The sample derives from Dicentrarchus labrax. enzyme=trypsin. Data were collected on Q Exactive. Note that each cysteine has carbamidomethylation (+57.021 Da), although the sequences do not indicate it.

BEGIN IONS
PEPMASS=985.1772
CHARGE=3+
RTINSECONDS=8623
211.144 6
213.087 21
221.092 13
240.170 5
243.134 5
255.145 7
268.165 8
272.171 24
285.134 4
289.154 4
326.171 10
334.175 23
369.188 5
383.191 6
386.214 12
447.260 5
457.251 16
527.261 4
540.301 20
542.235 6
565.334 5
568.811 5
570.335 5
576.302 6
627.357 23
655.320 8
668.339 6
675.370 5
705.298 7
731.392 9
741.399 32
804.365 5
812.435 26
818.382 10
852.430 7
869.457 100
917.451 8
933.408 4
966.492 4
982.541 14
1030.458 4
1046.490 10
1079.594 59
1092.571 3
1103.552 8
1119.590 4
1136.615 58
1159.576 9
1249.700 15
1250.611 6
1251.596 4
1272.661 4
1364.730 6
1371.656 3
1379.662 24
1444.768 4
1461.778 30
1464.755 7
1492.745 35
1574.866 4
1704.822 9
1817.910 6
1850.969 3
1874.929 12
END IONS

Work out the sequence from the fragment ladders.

The precursor at m/z 985.1772 with charge 3+ has a neutral mass of 2952.510 Da.

y series, read from the C-terminus, starting from water plus a proton (19.018):
y2 272.171: +253.153 = possibly P + R
y3 386.214: +114.043 = N
y4 457.251: +71.037 = A
y5 570.335: +113.084 = L/I
y6 627.357: +57.022 = G
y7 741.399: +114.042 = N
y8 812.435: +71.036 = A
y9 869.457: +57.022 = G
y10 982.541: +113.084 = L/I
y11 1079.594: +97.053 = P
y12 1136.615: +57.021 = G
y13 1249.700: +113.085 = L/I
y14 1364.730: +115.030 = D
y15 1461.778: +97.048 = P
y16 1574.866: +113.088 = L/I
y18 1850.969: +276.103 = possibly E + F
What is left from the last y ion to MH+: 1102.55 = an unresolved gap

b series, N-terminal end first, starting from the mass of a proton (1.007):
b2 221.092: +220.085 = possibly G + Y
b3 334.175: +113.083 = L/I
b4 447.260: +113.085 = L/I
b5 576.302: +129.042 = E
b6 675.370: +99.068 = V
b? 966.492: +291.122 = possibly Q + Y
b? 1103.552: +137.060 = H
b? 1250.611: +147.059 = F
b? 1379.662: +129.051 = E
b? 1492.745: +113.083 = L/I
b? 1704.822: +212.077 = possibly D + P
b? 1817.910: +113.088 = L/I
b? 1874.929: +57.019 = G

Putting the steps together: <220.085>LLEV<291.122>HFELPDLGPLGANGLAN<253.153>. This is not a full sequence. Read L as L or I.

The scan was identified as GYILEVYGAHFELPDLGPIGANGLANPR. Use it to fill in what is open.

GY accounts for the 220.085 gap (calc. 220.085).
YGA accounts for the 291.122 gap (calc. 291.122).
PR accounts for the 253.153 gap (calc. 253.154).
The whole peptide comes to 2952.513 Da, against 2952.510 measured.

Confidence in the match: 99%
Fragment annotation:
m/z 272.171: y2
m/z 386.214: y3
m/z 457.251: y4
m/z 570.335: y5
m/z 627.357: y6
m/z 741.399: y7
m/z 812.435: y8
m/z 869.457: y9
m/z 982.541: y10
m/z 1079.594: y11
m/z 540.301: y11++
m/z 1136.615: y12
m/z 568.811: y12++
m/z 1249.700: y13
m/z 1364.730: y14
m/z 1461.778: y15
m/z 731.392: y15++
m/z 1574.866: y16
m/z 1850.969: y18
m/z 221.092: b2
m/z 334.175: b3
m/z 447.260: b4
m/z 576.302: b5
m/z 675.370: b6
m/z 966.492: b9
m/z 1103.552: b10
m/z 1250.611: b11
m/z 1379.662: b12
m/z 1492.745: b13
m/z 1704.822: b15
m/z 1817.910: b16
m/z 1874.929: b17
m/z 255.145: y2-NH3
m/z 369.188: y3-NH3
m/z 852.430: y9-NH3
m/z 1119.590: y12-NH3
m/z 1464.755: a13
m/z 211.144: internal-LP
m/z 213.087: internal-PD
m/z 243.134: internal-LE
m/z 268.165: internal-LGP
m/z 285.134: internal-HF
m/z 326.171: internal-LPD
m/z 383.191: internal-PDLG
m/z 527.261: internal-HFEL